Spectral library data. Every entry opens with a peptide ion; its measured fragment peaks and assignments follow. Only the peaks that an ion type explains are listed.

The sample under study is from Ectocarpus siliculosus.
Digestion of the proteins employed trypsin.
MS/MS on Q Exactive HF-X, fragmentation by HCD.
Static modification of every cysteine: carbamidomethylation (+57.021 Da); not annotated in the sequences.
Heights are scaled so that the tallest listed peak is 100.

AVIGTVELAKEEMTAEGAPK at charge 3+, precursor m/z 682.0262
143.118 100 [a2+]
147.113 14 [y1+]
171.113 72 [b2+]
173.129 13 [int TV-CO]
185.165 14 [int VI-CO]
201.123 12 [int TV]
213.160 8 [int VI]
226.155 16 [y2-H2O+]
229.117 8 [int VE]
244.166 84 [y2+]
254.150 10 [int IGT-H2O]
272.160 9 [int IGT]
372.225 21 [y4+]
387.188 12 [int KEE]
501.270 12 [y5+]
572.304 16 [y6+]
595.792 8 [y11++]
631.310 10 [y12++]
673.352 24 [y7+]
687.851 13 [y13++]
743.361 10 [y14-H2O++]
752.371 25 [y14++]
801.906 17 [y15++]
804.393 17 [y8+]
852.428 15 [y16++]
871.938 18 [y17-H2O++]
880.941 81 [y17++]
928.482 11 [y18-H2O++]
933.436 17 [y9+]
937.484 64 [y18++]
1062.479 29 [y10+]
1190.573 24 [y11+]
1261.607 25 [y12+]
1374.695 8 [y13+]
1503.743 7 [y14+]
Match confidence: 99%

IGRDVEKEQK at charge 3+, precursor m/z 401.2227
84.082 41 [imm(K-NH3)]
86.097 98 [imm(L/I)]
102.056 14 [imm(E)]
129.103 68 [y1-H2O+]
130.087 16 [y1-NH3+]
147.113 21 [y1+]
221.625 8 [b4++]
257.161 29 [y2-H2O+]
258.144 28 [y2-NH3+]
266.660 5 [y4++]
275.172 12 [y2+]
322.178 5 [y5-H2O++]
329.158 7 [int GRD]
380.713 7 [y6++]
386.203 18 [y3-H2O+]
395.220 7 [p-H2O+++]
404.213 8 [y3+]
428.228 5 [int GRDV]
442.241 30 [b4+]
455.244 11 [b8-H2O++]
464.250 13 [b8++]
513.314 5 [a5+]
514.302 3 [y4-H2O+]
532.310 15 [y4+]
535.784 25 [y9-H2O++]
536.279 39 [y9-NH3++]
541.312 14 [b5+]
544.789 100 [y9++]
642.355 3 [a6+]
643.347 5 [y5-H2O+]
661.352 9 [y5+]
670.352 24 [b6+]
798.444 4 [b7+]
Match confidence: 99%

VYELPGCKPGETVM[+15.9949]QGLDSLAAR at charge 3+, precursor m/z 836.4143
175.119 15 [y1+]
235.144 60 [a2+]
263.139 66 [b2+]
293.113 14 [int YE]
315.112 16 [int PGC]
392.181 69 [b3+]
406.197 9 [int YEL]
443.207 27 [int PGCK]
505.269 9 [b4+]
517.312 17 [y5+]
632.337 9 [y6+]
780.888 8 [y15++]
802.446 18 [y8+]
819.374 7 [b7+]
913.470 6 [y9-NH3+]
930.502 11 [y9+]
953.467 9 [y18++]
969.992 37 [y19-CH4SO++]
993.483 11 [y19-NH3++]
1001.989 100 [y19++]
1013.541 9 [y10-CH4SO+]
1058.535 16 [y20++]
1077.531 12 [y10+]
1087.502 16 [b20-NH3++]
1123.061 9 [y21++]
1496.778 14 [y15-CH4SO+]
1560.769 25 [y15+]
Match confidence: 99%